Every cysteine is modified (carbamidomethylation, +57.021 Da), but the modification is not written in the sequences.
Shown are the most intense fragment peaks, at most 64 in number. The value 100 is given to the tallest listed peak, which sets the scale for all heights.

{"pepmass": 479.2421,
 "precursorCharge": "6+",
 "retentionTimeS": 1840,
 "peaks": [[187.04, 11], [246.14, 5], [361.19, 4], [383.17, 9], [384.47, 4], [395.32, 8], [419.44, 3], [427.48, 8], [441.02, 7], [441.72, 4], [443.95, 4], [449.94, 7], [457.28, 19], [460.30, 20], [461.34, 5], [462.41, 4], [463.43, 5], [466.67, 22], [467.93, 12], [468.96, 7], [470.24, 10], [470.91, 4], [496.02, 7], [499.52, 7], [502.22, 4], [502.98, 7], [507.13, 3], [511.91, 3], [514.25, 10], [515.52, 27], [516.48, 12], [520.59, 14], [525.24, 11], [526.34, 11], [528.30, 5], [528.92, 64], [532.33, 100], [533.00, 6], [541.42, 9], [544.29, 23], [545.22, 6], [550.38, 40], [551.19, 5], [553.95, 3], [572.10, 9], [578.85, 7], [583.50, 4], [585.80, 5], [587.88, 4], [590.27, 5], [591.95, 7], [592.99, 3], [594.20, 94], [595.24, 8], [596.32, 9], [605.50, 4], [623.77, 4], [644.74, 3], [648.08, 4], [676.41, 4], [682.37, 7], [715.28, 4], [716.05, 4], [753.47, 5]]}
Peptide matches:
- DVFKERLDYQHTEKPEELVMHAR (confident)
Modifications: none
Mass error: -3.2 ppm
Explained intensity: 8%
From protein: Lactate utilization protein B (lutB, O07021)
Protein positions: 168-190
Precursor neutral mass: 2869.409 Da
Residues the ladder does not order: D1-Q10, H11-K14, P15-V19, A22-R23
Identified fragments: 187.04: a2; 246.14: y2; 383.17: y3; 514.25: y4; 526.34: y13(3+); 541.42: y9(2+); 596.32: y5-NH3

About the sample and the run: The analysed material came from Bacillus subtilis subsp. subtilis str. 168. It compares small protein enrichment on small-pore solid phase material, alternative proteases to trypsin (Lys-C, Arg-C, chymotrypsin) and a proteogenomic search database, and applies the protocol to cells grown under 14 conditions. The sample: strain: 168 trp+; material: cells (intracellular proteins); extract: Arg-C digest; method: LTQ Orbitrap Elite, CID. Protein digestion was performed with trypsin. Fragmented by CID. Fragment masses are of low resolution, good to about 0.5 m/z.